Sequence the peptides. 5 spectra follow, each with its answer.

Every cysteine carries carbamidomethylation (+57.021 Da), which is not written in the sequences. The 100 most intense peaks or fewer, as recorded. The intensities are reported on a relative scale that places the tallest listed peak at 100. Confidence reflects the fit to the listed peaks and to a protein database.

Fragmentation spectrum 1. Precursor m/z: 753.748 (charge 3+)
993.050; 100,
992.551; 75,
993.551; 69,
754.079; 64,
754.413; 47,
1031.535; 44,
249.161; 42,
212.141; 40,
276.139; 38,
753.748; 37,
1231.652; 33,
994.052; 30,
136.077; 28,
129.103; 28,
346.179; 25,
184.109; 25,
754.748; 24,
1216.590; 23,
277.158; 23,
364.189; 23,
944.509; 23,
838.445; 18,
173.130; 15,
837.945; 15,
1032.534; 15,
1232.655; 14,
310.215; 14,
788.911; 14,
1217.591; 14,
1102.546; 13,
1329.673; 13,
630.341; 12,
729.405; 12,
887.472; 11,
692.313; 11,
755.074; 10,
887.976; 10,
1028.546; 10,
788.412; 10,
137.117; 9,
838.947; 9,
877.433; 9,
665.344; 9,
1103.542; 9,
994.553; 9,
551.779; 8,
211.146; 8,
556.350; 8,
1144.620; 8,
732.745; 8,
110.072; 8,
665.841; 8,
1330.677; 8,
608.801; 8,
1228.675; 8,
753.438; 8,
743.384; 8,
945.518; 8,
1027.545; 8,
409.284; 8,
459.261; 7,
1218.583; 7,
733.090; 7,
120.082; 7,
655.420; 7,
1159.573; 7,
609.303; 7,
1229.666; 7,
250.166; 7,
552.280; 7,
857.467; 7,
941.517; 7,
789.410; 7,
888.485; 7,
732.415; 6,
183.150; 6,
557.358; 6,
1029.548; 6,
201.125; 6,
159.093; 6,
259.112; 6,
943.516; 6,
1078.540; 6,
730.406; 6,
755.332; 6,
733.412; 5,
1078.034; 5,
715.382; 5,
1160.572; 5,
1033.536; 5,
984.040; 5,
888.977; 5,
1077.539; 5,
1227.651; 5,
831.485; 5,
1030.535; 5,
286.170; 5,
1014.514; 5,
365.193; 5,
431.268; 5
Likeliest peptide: M(ox)KPLVVFVLGGPGAGKGTQCAR
P(correct): 0.99
Labelled peaks:
immonium F 120.082
b2-64 212.141
b2-17 259.112
b2 276.139
int(PLV) 310.215
int(PLVV) 409.284
y11^2 551.779
y11^2 M+1 552.280
int(PLVVF) 556.350
int(PLVVF) M+1 557.358
y13^2 608.801
y13^2 M+1 609.303
int(PLVVFV) 655.420
y14^2 665.344
y14^2 M+1 665.841
y6 692.313
parent-64^3 732.415
parent-64^3 M+1 732.745
parent^3 753.748
parent^3 M+1 754.079
parent^3 M+2 754.413
parent^3 M+3 754.748
y16^2 788.412
y16^2 M+1 788.911
y16^2 M+2 789.410
b7 831.485
y17^2 837.945
y17^2 M+1 838.445
y17^2 M+2 838.947
y8 877.433
y18^2 887.472
y18^2 M+1 887.976
y18^2 M+2 888.485
y20^2 992.551
y20^2 M+1 993.050
y20^2 M+2 993.551
y20^2 M+3 994.052
y11 1102.546
y11 M+1 1103.542
y12 1159.573
y12 M+1 1160.572
y13 1216.590
y13 M+1 1217.591
y14 1329.673
y14 M+1 1330.677

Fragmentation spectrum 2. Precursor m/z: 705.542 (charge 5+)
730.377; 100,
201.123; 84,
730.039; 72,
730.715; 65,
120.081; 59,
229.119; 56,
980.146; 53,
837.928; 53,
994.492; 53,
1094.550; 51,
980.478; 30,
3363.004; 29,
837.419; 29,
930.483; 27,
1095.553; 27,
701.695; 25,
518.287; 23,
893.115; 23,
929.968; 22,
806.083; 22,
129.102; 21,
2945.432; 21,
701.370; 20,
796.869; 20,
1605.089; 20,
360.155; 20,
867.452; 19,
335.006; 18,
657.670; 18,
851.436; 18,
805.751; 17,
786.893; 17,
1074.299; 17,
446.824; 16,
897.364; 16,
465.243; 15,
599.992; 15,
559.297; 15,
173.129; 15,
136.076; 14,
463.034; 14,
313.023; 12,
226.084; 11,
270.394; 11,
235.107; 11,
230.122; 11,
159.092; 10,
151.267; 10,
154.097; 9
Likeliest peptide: VENPFDFMENISLEGKTNFFEKRVGEYQR
P(correct): 0.90
Labelled peaks:
immonium F 120.081
immonium Y 136.076
a2 201.123
b2 229.119
b2 M+1 230.122
int(PFD) 360.155
y8^2 518.287
y18^3 730.039
y18^3 M+1 730.377
y18^3 M+2 730.715
y12^2 786.893
y20^3 805.751
y20^3 M+1 806.083
y13^2 837.419
y13^2 M+1 837.928
y15^2 929.968
y16^2 994.492
y18^2 1094.550

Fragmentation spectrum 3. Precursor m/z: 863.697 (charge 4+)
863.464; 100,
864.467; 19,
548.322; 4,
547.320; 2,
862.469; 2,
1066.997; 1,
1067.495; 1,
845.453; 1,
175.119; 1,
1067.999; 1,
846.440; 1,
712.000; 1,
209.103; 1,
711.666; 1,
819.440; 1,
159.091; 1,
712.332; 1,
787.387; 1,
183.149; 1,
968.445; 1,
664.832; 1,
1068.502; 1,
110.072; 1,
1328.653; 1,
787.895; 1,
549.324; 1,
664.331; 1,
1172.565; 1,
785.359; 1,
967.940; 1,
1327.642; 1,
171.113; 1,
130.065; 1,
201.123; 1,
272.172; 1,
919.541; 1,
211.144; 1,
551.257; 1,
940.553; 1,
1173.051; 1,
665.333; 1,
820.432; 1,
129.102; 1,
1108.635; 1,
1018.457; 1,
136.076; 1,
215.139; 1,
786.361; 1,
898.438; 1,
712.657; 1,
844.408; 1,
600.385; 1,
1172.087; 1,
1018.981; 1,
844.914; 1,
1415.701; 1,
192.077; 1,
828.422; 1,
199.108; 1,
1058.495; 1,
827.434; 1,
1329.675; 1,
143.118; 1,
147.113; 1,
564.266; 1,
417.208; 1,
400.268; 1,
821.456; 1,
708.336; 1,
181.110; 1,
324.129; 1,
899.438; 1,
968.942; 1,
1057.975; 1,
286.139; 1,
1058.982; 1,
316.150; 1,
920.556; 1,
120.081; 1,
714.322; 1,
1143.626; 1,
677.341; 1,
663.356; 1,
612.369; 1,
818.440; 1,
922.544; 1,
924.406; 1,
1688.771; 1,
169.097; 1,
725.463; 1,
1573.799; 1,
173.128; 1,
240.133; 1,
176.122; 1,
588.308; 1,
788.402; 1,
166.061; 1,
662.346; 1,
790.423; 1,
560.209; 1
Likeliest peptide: VTGIQLLNTPAPLPTSCNPSDMSHGYVTVKPR selected as M+1
P(correct): 0.90
Labelled peaks:
immonium H 110.072
immonium Y 136.076
a2 173.128
y1 175.119
y1 M+1 176.122
b2 201.123
b3-18 240.133
y2 272.172
int(PTS) 286.139
y3 400.268
int(PTSCN) 560.209
y5 600.385
b6 612.369
y19^3 711.666
y19^3 M+1 712.000
y19^3 M+2 712.332
b7 725.463
y14^2 787.387
y14^2 M+1 787.895
y14^2 M+2 788.402
y15^2 844.408
y15^2 M+1 844.914
y8 919.541
b9-18 922.544
b9 940.553
y17^2 967.940
y17^2 M+1 968.445
y17^2 M+2 968.942
y18^2 1018.457
y19-18^2 1057.975
y19-17^2 1058.495
y19^2 1066.997
y19^2 M+1 1067.495
y19^2 M+2 1067.999
y19^2 M+3 1068.502
b11 1108.635
y10 1143.626
y21^2 1172.087
y14 1573.799

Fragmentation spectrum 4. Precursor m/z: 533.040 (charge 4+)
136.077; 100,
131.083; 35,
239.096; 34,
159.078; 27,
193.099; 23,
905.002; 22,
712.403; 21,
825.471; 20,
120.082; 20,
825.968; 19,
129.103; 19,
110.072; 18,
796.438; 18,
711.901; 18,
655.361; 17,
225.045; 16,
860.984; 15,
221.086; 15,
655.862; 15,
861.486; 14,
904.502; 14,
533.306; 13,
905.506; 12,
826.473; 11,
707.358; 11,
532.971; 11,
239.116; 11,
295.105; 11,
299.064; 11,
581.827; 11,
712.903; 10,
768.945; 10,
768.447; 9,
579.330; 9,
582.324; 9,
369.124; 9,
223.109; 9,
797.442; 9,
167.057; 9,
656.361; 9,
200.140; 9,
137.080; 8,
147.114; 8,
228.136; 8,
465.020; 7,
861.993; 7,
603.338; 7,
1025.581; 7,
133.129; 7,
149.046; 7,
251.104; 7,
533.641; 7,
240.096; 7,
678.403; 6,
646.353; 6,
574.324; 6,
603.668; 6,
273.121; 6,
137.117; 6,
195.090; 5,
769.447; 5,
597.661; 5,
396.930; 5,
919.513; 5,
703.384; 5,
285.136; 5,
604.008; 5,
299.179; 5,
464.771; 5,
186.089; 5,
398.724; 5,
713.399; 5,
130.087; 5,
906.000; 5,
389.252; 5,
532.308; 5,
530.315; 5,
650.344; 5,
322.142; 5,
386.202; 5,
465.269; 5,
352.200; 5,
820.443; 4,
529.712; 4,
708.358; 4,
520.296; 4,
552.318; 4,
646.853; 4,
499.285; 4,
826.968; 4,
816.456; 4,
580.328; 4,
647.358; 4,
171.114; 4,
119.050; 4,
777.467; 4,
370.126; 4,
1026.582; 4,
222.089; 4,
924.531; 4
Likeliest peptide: TGYSANIIFHTKPFYGGKK
P(correct): 0.99
Labelled peaks:
immonium H 110.072
immonium F 120.082
y1-18 129.103
y1-17 130.087
a2 131.083
immonium Y 136.077
immonium Y M+1 137.080
y1 147.114
b2 159.078
int(AN) 186.089
int(NI-28) 200.140
int(YS-28) 223.109
int(NI) 228.136
int(HT) 239.116
int(YS) 251.104
int(SAN) 273.121
int(FH) 285.136
b3 322.142
y4 389.252
y7^2 398.724
y5 552.318
y15^3 574.324
y10^2 581.827
y10^2 M+1 582.324
y16^3 603.338
y16^3 M+1 603.668
y16^3 M+2 604.008
y11-18^2 646.353
y11-18^2 M+1 646.853
y11-18^2 M+2 647.358
y11^2 655.361
y11^2 M+1 655.862
y11^2 M+2 656.361
y12-17^2 703.384
b13-17^2 707.358
y12^2 711.901
y12^2 M+1 712.403
y12^2 M+2 712.903
y12^2 M+3 713.399
y13^2 768.447
y13^2 M+1 768.945
y13^2 M+2 769.447
y7 796.438
y7 M+1 797.442
y14-18^2 816.456
y14^2 825.471
y14^2 M+1 825.968
y14^2 M+2 826.473
y14^2 M+3 826.968
y15^2 860.984
y15^2 M+1 861.486
y15^2 M+2 861.993
y16^2 904.502
y16^2 M+1 905.002
y16^2 M+2 905.506
y16^2 M+3 906.000
y8 924.531
y9 1025.581
y9 M+1 1026.582

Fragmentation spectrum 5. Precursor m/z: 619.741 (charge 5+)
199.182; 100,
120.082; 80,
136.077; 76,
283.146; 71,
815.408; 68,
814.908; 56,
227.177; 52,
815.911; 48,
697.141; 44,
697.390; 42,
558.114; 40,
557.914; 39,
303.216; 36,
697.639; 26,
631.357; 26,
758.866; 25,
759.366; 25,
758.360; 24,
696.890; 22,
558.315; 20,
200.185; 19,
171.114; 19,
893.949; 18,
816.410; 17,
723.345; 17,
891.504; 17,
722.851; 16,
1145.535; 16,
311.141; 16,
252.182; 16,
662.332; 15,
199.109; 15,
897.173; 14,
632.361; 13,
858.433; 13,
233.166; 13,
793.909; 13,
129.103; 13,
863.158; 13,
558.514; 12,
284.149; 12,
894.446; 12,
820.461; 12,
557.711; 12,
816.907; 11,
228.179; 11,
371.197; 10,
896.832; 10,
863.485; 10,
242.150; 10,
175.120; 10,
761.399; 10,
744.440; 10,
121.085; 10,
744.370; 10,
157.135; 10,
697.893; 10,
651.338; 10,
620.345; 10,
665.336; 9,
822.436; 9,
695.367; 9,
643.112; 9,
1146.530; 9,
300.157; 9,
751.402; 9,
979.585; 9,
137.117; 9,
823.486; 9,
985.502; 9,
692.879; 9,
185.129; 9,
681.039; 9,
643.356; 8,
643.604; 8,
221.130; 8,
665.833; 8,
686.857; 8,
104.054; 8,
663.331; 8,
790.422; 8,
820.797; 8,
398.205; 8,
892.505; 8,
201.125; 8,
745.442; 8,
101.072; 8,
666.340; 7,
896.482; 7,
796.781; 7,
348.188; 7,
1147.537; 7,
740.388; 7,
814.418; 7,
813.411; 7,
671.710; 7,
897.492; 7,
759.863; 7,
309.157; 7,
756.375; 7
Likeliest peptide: YFPTQALNFAFKDKYKQIFLGGVDKR
P(correct): 0.90
Labelled peaks:
immonium Q 101.072
immonium F 120.082
immonium F M+1 121.085
immonium Y 136.077
y1 175.120
a2 283.146
a2 M+1 284.149
y2 303.216
b2 311.141
int(PTQA) 398.205
y24^5 557.711
y10-17^2 558.315
y6 631.357
y6 M+1 632.361
y7 744.440
y7 M+1 745.442
y8 891.504
y8 M+1 892.505

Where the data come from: The sample was sourced from Homo sapiens. Protease for the digest: trypsin. Fragmentation method: HCD.